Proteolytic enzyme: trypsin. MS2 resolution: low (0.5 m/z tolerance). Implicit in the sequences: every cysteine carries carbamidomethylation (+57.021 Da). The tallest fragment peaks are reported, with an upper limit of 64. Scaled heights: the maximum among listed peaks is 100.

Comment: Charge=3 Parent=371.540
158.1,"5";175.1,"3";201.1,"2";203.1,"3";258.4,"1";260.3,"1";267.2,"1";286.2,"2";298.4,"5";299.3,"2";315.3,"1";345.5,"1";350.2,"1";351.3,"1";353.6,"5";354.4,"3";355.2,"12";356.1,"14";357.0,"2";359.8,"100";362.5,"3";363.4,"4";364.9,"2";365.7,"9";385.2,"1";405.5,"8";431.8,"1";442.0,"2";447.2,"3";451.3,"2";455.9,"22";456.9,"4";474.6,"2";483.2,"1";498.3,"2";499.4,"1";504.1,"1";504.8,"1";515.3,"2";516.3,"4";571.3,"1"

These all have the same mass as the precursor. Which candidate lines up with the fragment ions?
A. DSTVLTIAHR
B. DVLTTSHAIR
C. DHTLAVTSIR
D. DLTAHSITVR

Pick A, DSTVLTIAHR. Matched b and y ions: 8 for A, 2 for B, 3 for C and 3 for D.

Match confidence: 99%
Labelled peaks: [(455.9, "y8(2+)"), (356.1, "y6(2+)"), (405.5, "y7(2+)"), (158.1, "y1-17"), (516.3, "b5"), (203.1, "b2"), (286.2, "b3-18")]